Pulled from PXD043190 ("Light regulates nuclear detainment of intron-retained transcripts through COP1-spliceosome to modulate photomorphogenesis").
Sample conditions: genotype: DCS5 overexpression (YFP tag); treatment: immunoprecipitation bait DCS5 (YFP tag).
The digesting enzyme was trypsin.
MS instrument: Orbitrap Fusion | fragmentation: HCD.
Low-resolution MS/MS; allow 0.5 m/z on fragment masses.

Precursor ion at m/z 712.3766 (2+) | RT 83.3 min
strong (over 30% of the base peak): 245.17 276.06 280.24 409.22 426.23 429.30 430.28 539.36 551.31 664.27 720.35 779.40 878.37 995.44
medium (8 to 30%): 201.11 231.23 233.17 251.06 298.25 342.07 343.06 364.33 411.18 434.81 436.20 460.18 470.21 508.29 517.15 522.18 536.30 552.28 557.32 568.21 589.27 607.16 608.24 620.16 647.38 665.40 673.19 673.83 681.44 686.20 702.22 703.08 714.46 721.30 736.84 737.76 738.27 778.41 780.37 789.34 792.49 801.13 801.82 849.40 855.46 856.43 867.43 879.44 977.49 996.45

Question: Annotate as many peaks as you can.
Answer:
245.17  y(2) +IL
429.30  y(4) +PS
557.32  y(5) +Q
251.06  b(2) +YS
536.30  b(5) +VGE
607.16  b(6) +A
720.35  b(7) +L
867.43  b(8) +F
995.44  b(9) +Q
233.17  b(2)-H2O
589.27  b(6)-H2O
849.40  b(8)-H2O
977.49  b(9)-H2O
508.29  a(5)
430.28  y(4) iso1
721.30  b(7) iso1
996.45  b(9) iso1

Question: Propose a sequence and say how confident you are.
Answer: YSVGEALFQPSIL
How sure: high, 99%

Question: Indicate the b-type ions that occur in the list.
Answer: b2, b5, b6, b7, b8 and b9.

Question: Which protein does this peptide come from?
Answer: Actin-related protein 7 (ARP7, Q8L4Y5), residues 238 to 250; it is shared, with other genes numbering 1.

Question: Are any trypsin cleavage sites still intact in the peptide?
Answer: No, none.